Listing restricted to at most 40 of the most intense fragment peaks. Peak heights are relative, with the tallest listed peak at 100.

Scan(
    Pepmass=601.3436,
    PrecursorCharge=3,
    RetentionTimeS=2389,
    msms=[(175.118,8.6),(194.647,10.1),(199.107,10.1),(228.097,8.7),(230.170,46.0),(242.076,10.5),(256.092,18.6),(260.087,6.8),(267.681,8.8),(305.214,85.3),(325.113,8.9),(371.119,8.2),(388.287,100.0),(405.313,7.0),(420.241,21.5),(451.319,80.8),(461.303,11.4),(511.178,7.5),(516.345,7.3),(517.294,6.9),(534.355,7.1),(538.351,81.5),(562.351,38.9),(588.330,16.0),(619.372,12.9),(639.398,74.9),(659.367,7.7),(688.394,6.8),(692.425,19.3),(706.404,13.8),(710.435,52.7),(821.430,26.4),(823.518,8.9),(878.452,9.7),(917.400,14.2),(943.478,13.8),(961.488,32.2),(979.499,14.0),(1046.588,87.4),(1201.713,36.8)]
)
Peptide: K[TMTpro]EGSDGTLATSK[TMTpro], probability 99%
Calculated mass: 1801.0078 Da | Share of listed intensity explained: 56% | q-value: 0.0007 | Source protein: Signal recognition particle receptor subunit alpha (Srpra, Q9DBG7) | Protein positions: 174-185 | Protein's organism: Mus musculus | Measured neutral mass: 1801.009 Da
Marked peaks: internal GSD-18 242.076 | internal GSD 260.087 | intact tag 305.214 | a_1 405.313 | y_1 451.319 | a_2 534.355 | y_2 538.351 | b_2 562.351 | b_3 619.372 | y_3 639.398 | b_4-18 688.394 | y_4-18 692.425 | b_4 706.404 | y_4 710.435 | b_5 821.430 | y_5 823.518 | b_6 878.452 | b_7-18 961.488 | b_7 979.499

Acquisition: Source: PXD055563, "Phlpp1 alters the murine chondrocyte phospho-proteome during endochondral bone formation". Origin (species): Mus musculus. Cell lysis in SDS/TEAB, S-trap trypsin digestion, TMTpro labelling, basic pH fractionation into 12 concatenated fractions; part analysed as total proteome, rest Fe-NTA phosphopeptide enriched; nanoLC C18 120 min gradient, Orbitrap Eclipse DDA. The sample: material: chondrocytes; extract: total protein (unenriched); fraction: 10. Cleaved with trypsin.